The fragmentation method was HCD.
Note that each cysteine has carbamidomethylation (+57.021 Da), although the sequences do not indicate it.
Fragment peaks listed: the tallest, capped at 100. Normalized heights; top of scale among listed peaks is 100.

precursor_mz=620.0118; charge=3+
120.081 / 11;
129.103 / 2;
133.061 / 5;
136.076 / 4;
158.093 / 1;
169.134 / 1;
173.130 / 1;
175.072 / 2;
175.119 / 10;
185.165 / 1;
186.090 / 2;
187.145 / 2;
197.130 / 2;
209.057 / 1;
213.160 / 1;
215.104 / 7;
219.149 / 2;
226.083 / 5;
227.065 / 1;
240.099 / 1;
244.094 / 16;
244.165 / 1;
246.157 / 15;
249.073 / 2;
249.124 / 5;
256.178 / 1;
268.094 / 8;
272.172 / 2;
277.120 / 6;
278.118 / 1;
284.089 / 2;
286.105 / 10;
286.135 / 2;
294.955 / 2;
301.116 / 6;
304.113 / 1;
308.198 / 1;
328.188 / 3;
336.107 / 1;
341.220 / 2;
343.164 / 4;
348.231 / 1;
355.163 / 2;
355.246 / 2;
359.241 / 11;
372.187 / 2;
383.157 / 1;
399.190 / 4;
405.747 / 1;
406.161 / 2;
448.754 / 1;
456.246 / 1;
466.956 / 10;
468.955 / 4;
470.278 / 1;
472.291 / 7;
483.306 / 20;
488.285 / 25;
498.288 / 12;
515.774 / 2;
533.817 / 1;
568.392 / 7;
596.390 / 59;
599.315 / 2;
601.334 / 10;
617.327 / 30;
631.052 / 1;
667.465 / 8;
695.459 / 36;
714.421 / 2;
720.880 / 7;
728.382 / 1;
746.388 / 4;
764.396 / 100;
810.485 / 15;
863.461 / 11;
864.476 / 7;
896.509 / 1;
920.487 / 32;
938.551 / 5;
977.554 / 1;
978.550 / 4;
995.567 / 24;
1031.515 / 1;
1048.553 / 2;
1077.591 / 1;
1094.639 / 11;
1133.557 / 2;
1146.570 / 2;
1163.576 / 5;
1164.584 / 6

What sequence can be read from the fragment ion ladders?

The precursor at m/z 620.0118, charge 3+, has a neutral mass of 1857.014 Da.

The y ladder begins at 19.018 (water plus a proton) and is read from the C-terminus:
y1 175.119: +156.101 = R
y2 246.157: +71.038 = A
y3 359.241: +113.084 = L/I
y4 488.285: +129.044 = E
y5 617.327: +129.042 = E
y6 764.396: +147.069 = F
y7 863.461: +99.065 = V
y8 920.487: +57.026 = G
y9 1048.553: +128.066 = Q
y10 1163.576: +115.023 = D
The last y ion falls 694.44 short of MH+, which corresponds to a gap (residues unknown)

b series, N-terminal end first, starting from the mass of a proton (1.007):
b2 256.178: +255.171 = perhaps R + V (order unknown)
b3 355.246: +99.068 = V
b(n) 483.306: +128.060 = perhaps Q, or A + G (order unknown)
b(n) 596.390: +113.084 = L/I
b(n) 695.459: +99.069 = V
b(n) 810.485: +115.026 = D
b(n) 938.551: +128.066 = Q
b(n) 995.567: +57.016 = G
b(n) 1094.639: +99.072 = V

What the steps support is <gap 255.171>V<gap 128.060>LVDQGVFEELAR; they leave the rest open. Mass does not tell L from I, so L stands for either.

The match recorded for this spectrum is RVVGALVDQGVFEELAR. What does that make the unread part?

- RV: calculated 255.170, observed 255.171
- GA: calculated 128.059, observed 128.060
The peptide's calculated mass is 1857.011 Da.

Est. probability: 99%
Marked peaks: 175.119: y1; 246.157: y2; 359.241: y3; 488.285: y4; 617.327: y5; 764.396: y6; 863.461: y7; 920.487: y8; 1048.553: y9; 1163.576: y10; 256.178: b2; 355.246: b3; 483.306: b5; 596.390: b6; 695.459: b7; 348.231: b7++; 810.485: b8; 405.747: b8++; 938.551: b9; 995.567: b10; 498.288: b10++; 1094.639: b11; 158.093: y1-NH3; 470.278: y4-H2O; 599.315: y5-H2O; 746.388: y6-H2O; 1031.515: y9-NH3; 515.774: y9-H2O++; 977.554: b10-H2O; 568.392: a6; 667.465: a7; 185.165: internal LV-CO; 186.090: internal QG; 213.160: internal LV; 215.104: internal VD; 244.094: internal DQ; 249.124: internal FE-CO; 277.120: internal FE; 301.116: internal DQG; 328.188: internal LVD; 341.220: internal VGAL; 343.164: internal VDQ; 406.161: internal FEE; 456.246: internal LVDQ; 120.081: imm. F; 1164.584: y10 iso1